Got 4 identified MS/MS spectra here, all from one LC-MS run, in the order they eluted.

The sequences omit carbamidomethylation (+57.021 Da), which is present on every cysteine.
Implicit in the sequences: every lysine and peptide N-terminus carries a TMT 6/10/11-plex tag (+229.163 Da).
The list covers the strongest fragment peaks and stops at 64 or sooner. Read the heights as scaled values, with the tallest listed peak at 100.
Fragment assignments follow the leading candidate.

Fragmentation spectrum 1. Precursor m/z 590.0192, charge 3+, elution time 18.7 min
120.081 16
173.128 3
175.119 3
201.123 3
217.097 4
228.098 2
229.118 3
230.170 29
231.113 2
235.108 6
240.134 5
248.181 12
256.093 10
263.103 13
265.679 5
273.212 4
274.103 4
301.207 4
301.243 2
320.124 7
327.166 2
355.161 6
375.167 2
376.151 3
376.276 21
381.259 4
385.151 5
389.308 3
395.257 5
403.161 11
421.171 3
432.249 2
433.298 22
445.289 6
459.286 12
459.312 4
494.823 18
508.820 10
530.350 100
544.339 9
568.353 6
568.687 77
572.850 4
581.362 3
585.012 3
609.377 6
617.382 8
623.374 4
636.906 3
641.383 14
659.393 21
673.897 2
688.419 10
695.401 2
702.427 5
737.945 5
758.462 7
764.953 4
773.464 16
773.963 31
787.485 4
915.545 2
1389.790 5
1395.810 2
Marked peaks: 230.17 tag ion; 273.21 a1; 301.21 b1; 376.28 y1; 395.26 b3 2+; 432.25 b2; 459.29 b4 2+; 459.31 y2-CH4SO; 508.82 b5 2+; 544.34 b6 2+; 568.69 p-CH4SO 3+; 572.85 b7 2+; 617.38 y4-CH4SO; 623.37 b8 2+; 688.42 y5-CH4SO; 787.49 y6-CH4SO; 915.55 y7-CH4SO
Assignment: AMKQVAGTM[Oxidation]K
Confidence: 90%

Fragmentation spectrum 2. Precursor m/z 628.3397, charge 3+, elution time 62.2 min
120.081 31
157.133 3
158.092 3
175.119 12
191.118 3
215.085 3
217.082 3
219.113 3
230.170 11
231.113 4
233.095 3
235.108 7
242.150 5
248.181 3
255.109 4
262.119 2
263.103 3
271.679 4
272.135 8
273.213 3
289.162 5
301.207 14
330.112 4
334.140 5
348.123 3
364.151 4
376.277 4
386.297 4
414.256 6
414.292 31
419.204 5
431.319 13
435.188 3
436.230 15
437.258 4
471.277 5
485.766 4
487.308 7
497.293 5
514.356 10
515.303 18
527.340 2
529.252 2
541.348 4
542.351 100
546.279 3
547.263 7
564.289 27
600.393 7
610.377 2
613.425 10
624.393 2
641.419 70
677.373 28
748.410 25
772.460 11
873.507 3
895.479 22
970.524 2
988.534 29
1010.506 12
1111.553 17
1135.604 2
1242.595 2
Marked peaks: 120.08 imm F; 158.09 y1-NH3; 175.12 y1; 191.12 int(FA-CO); 215.09 int(MT-H2O); 217.08 int(TD); 219.11 int(FA); 230.17 tag ion; 233.10 int(MT); 235.11 int(DF-CO); 242.15 int(LQ); 262.12 int(FN); 263.10 int(DF); 272.14 y2-NH3; 273.21 a1; 289.16 y2; 301.21 b1; 330.11 int(MTD-H2O); 334.14 int(DFA); 348.12 int(MTD); 364.15 int(TDF); 386.30 a2; 414.29 b2; 419.20 y3-NH3; 435.19 int(TDFA); 436.23 y3; 514.36 a3; 542.35 b3; 546.28 y4-H2O; 547.26 y4-NH3; 564.29 y4; 613.43 a4; 624.39 b4-NH3; 641.42 b4; 677.37 y5; 748.41 y6; 772.46 b5; 873.51 b6; 895.48 y7; 970.52 b7-H2O; 988.53 b7; 1010.51 y8; 1111.55 y9; 1135.60 b8; 1242.60 y10
Assignment: ALQVMTDFAIQFNR
Confidence: 99%

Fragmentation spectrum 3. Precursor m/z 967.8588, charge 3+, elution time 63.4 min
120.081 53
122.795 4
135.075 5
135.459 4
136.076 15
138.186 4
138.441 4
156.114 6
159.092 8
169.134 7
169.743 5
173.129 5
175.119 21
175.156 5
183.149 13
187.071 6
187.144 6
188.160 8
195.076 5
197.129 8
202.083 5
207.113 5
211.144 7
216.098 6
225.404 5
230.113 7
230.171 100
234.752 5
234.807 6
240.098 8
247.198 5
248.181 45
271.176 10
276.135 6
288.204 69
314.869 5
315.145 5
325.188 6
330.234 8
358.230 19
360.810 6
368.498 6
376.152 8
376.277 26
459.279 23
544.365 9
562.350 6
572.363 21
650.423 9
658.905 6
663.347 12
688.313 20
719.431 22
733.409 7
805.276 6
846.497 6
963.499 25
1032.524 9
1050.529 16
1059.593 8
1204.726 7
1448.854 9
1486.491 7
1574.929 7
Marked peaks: 120.08 imm F; 136.08 imm Y; 175.12 y1; 230.17 tag ion; 271.18 y2-NH3; 276.14 int(FQ); 288.20 y2; 330.23 a1; 358.23 b1; 376.15 int(PYD); 459.28 b2; 544.37 a3; 572.36 b3; 663.35 y5; 719.43 b4; 733.41 int(KPYD); 963.50 b6; 1032.52 b7-H2O; 1050.53 b7; 1204.73 y8; 1448.85 y10
Assignment: QTLFEDSFQQIMALKPYDLR
Confidence: 99%

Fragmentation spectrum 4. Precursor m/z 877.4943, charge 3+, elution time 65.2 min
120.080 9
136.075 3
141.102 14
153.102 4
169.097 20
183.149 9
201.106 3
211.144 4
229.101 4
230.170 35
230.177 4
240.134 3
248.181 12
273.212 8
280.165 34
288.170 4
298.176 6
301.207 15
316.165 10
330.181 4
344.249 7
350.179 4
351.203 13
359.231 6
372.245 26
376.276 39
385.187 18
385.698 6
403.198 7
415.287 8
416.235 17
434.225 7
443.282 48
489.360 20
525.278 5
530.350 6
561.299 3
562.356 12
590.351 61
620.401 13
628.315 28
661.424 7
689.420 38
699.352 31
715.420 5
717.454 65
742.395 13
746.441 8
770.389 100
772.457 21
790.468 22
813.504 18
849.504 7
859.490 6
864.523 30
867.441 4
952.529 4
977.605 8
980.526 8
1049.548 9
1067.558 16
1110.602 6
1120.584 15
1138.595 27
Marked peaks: 120.08 imm F; 141.10 int(AP-CO); 169.10 int(AP); 183.15 int(PL-CO); 201.11 int(PM-CO); 211.14 int(PL); 229.10 int(PM); 230.17 tag ion; 240.13 int(AAP); 280.17 int(PLS-H2O); 298.18 int(PLS); 316.17 int(PAF); 359.23 y4 2+; 376.28 y1; 403.20 int(PAFS); 416.24 b2; 489.36 y2; 620.40 y3; 628.32 b4; 699.35 b5; 717.45 y4; 742.40 a6; 770.39 b6; 864.52 y5; 867.44 b7; 952.53 a8; 977.61 y6; 980.53 b8; 1049.55 b9-H2O; 1067.56 b9; 1110.60 a10; 1120.58 b10-H2O; 1138.60 b10
Assignment: GEPDAAPLSAPAFSLIFPMLK
Confidence: 99%

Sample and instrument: Sample from Rattus norvegicus. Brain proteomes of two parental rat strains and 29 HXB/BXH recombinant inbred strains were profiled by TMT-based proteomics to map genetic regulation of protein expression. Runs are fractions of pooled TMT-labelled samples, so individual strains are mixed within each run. Protein digestion was performed with trypsin. Fragmentation: HCD; instrument: Orbitrap Fusion.